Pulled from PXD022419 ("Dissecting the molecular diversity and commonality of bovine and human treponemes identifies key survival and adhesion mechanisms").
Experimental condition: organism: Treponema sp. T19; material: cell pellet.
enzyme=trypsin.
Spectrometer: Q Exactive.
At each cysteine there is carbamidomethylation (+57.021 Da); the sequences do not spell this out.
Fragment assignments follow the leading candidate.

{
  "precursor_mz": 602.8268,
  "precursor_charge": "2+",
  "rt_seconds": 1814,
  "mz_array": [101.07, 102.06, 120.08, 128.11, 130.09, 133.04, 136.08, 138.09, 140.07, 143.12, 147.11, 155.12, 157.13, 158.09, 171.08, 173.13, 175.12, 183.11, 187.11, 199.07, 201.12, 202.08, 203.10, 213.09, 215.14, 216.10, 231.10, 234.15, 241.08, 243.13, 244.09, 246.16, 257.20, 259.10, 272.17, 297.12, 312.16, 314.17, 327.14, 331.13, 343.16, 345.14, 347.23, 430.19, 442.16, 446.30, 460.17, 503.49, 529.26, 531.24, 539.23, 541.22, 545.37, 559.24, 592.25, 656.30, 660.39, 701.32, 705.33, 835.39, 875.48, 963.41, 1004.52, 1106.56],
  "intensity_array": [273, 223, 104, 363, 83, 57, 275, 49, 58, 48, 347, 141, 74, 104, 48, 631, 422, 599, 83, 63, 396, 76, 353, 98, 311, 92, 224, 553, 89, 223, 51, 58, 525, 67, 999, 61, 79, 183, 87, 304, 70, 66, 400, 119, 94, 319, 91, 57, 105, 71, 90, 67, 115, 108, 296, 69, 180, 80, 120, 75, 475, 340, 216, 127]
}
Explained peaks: 101.07 (imm(Q)), 102.06 (imm(E)), 130.09 (y_1-17), 147.11 (y_1), 173.13 (a_2), 183.11 (b_2-18), 201.12 (b_2), 234.15 (y_2), 312.16 (b_3-18), 314.17 (int(DVV)), 331.13 (int(SQD)), 343.16 (int(QDV)), 345.14 (int(ESQ)), 347.23 (y_3), 430.19 (int(SQDV)), 446.30 (y_4), 460.17 (int(ESQD)), 545.37 (y_5), 660.39 (y_6), 875.48 (y_8), 1004.52 (y_9)
Candidate sequences:
- VTESQDVVLSK - 0.99
Molecular formula: C51H89N13O20; Monoisotopic mass: 1203.6347 Da; Intensity explained: 45%; Backbone bonds with an ion: 8 of 10; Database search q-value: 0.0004; Source protein: ABC3 transporter permease protein domain-containing protein (HMPREF9195_02237, A0AA87NPZ9); Neutral mass: 1203.639 Da